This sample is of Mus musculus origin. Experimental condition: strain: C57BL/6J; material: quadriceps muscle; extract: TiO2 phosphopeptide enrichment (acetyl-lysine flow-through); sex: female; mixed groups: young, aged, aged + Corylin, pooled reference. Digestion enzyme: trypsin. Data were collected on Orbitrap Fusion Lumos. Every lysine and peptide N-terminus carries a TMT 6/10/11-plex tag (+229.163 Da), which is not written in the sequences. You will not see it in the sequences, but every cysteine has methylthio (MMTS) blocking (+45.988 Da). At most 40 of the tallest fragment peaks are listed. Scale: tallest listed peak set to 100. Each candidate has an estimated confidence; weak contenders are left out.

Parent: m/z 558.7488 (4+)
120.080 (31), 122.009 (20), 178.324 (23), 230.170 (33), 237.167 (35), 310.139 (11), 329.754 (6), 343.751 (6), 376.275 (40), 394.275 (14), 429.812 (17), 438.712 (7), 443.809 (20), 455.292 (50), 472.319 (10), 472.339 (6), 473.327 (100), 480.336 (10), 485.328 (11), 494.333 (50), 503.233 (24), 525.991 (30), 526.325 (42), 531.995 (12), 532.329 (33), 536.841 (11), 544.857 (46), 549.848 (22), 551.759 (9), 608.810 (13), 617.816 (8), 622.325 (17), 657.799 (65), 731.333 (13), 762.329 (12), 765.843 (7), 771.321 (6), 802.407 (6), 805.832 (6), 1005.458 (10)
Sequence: RS(+79.97)PPEEPPDFCCPK
Estimated probability: 0.99
Modifications: phosphorylation on S2; Theoretical neutral mass: 2230.9690 Da; Precursor error: -1.3 ppm; Intensity explained: 53%; Bond coverage: 8 of 13; Source protein: NF-kappa-B essential modulator (Ikbkg, O88522); Residues: 379-392; Organism: Mus musculus
Identified fragments:
* 376.275 = y1
* 473.327 = y2
* 237.167 = y2++
* 622.325 = y3
* 771.321 = y4
* 438.712 = b5++
* 1005.458 = b6
* 503.233 = b6++
* 551.759 = b7++
* 657.799 = b9++
* 731.333 = b10++
* 805.832 = b11++
* 455.292 = b2-H3PO4
* 608.810 = b9-H3PO4++
* 310.139 = int PPD
* 120.080 = Imm-F
* 230.170 = intact tag